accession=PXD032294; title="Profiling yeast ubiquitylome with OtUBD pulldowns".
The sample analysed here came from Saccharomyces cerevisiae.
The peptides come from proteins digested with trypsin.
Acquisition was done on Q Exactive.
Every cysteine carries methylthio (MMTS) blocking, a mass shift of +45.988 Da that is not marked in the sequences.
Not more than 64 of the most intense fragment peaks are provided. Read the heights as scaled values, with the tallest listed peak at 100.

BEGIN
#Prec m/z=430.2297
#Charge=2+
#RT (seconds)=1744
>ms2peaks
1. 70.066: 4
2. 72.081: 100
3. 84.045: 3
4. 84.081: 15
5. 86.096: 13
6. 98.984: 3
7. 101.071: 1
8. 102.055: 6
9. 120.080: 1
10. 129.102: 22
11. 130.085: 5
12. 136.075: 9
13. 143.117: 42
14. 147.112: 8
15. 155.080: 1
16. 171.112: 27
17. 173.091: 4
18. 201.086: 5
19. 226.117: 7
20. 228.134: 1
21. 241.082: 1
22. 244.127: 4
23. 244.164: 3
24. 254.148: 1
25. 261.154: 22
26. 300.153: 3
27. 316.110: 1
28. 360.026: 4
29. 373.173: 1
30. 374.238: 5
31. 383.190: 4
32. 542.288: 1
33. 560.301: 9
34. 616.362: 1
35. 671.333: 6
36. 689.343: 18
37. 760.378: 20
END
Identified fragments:
* 147.112 = y1 +K
* 261.154 = y2 +N
* 374.238 = y3 +I
* 560.301 = y5 +EG
* 689.343 = y6 +E
* 760.378 = y7 +A
* 171.112 = b2 +VA
* 300.153 = b3 +E
* 129.102 = y1-H2O
* 130.085 = y1-NH3
* 244.127 = y2-NH3
* 542.288 = y5-H2O
* 671.333 = y6-H2O
* 143.117 = a2
* 173.091 = internal AE-CO
* 201.086 = internal AE
* 228.134 = internal IN
* 316.110 = internal EEG
* 72.081 = immonium V
* 84.045 = immonium E-H2O
* 84.081 = immonium K-NH3
* 86.096 = immonium L/I
* 102.055 = immonium E
Peptide: VAEEGINK (prob. 99%)
Error: +0.2 ppm; Explained intensity: 89%; Backbone bonds with an ion: 6 of 7; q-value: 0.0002; Measured neutral mass: 858.445 Da; Order not fixed by the main ion series: E4-G5